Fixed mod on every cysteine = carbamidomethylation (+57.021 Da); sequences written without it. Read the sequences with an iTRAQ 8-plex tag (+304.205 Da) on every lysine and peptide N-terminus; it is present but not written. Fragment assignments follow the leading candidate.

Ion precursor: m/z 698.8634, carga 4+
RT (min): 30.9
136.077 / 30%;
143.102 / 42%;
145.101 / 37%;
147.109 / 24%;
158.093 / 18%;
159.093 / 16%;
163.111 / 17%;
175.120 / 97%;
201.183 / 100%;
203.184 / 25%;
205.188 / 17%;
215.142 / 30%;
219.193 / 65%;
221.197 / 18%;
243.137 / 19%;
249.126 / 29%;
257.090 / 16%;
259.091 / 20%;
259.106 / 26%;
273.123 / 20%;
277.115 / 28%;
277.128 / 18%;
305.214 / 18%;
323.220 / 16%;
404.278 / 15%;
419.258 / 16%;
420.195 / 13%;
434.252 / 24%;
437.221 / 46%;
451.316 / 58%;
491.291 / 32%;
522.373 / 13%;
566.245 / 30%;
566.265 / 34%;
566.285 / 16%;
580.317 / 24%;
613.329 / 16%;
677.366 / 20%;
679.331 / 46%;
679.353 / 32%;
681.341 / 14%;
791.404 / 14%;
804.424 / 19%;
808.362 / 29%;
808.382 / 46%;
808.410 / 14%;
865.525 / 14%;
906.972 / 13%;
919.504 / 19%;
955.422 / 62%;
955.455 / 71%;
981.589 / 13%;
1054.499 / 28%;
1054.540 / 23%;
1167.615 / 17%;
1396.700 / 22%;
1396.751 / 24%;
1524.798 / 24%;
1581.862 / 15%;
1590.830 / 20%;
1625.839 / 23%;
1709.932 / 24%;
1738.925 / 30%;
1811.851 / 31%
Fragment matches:
* 175.120 = y(1) +R
* 437.221 = y(3) +FD
* 566.265 = y(4) +E
* 679.331 = y(5) +I
* 808.382 = y(6) +E
* 955.455 = y(7) +F
* 1054.540 = y(8) +V
* 1167.615 = y(9) +L
* 1811.851 = y(14)
* 434.252 = b(1) +E
* 981.589 = b(3) +KD
* 491.291 = b(3)^2
* 1524.798 = b(7)
* 1625.839 = b(8) +T
* 1738.925 = b(9) +L
* 580.317 = b(9)^3
* 919.504 = b(10)^2 +V
* 158.093 = y(1)-17
* 273.123 = y(2)-17
* 420.195 = y(3)-17
* 804.424 = b(8)-18^2
Sequences that fit:
1. EKDEREETLVFEIEFDR [high]
Modifications: only the fixed ones | Theoretical neutral mass: 2791.4490 Da | Matched intensity: 37% | Bonds covered: 11 of 16 | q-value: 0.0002 | Source protein: Tyrosinase copper-binding domain-containing protein (Ahy_B03g063269, A0A444ZWU6) | Protein positions: 464-480 | Neutral mass: 2791.424 Da | Order not fixed by the main ion series: K2-D3, E4-E7, F15-D16

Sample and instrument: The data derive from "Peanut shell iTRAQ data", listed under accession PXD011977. The sample under study is from Arachis hypogaea. Conditions of this sample: run type: fraction series; material: shell; extract: high-pH reversed-phase peptide fraction; itraq channels: mixed treatment conditions. Protease used: trypsin. Instrument: TripleTOF 5600.